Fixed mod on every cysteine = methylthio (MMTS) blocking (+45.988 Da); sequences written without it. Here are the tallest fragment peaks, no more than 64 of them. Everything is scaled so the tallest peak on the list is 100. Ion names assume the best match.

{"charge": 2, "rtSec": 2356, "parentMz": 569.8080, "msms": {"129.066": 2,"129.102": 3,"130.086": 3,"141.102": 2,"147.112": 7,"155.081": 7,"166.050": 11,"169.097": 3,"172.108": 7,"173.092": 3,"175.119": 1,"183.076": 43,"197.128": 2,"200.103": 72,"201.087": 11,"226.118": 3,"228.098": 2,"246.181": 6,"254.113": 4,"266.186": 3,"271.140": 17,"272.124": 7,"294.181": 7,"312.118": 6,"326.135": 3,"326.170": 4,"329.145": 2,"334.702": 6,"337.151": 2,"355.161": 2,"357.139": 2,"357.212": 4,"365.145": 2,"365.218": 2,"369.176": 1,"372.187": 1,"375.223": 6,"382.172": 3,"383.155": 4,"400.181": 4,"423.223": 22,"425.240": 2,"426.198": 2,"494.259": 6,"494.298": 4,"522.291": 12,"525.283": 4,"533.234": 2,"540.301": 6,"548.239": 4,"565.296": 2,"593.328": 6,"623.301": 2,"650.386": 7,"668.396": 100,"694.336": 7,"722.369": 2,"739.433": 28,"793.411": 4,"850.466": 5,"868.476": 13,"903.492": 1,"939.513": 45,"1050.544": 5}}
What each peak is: y1 at 147.112, y2 at 246.181, y3 at 375.223, y6 at 668.396, y6²⁺ at 334.702, y7 at 739.433, y8 at 868.476, y9 at 939.513, b2 at 200.103, b3 at 271.140, b4 at 400.181, y1-H2O at 129.102, y1-NH3 at 130.086, y3-H2O at 357.212, y6-H2O at 650.386, y8-H2O at 850.466, y10-NH3 at 1050.544, y10-H2O²⁺ at 525.283, b2-NH3 at 183.076, b3-NH3 at 254.113, b4-H2O at 382.172, b4-NH3 at 383.155, a2 at 172.108, a4 at 372.187, internal AP-CO at 141.102, internal AP at 169.097, internal AE-CO at 173.092, internal PV at 197.128, internal AE at 201.087, internal AEA at 272.124, internal PPV at 294.181, internal PVE at 326.170, internal QAE at 329.145, internal APPV at 365.218, internal AEAP at 369.176, internal PPVE at 423.223, internal PVEV at 425.240, internal PPVEV at 522.291
Candidates, best first:
1. AQAEAPPVEVK: 99%
Theoretical neutral mass: 1137.6030 Da | Precursor mass error: -1.4 ppm | Bond coverage: 7 of 10 | Neutral mass: 1137.601 Da

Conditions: The sample is from Marchantia polymorpha. Protease used: trypsin. The fragmentation method was HCD, and the measurements were made on Orbitrap Exploris 480.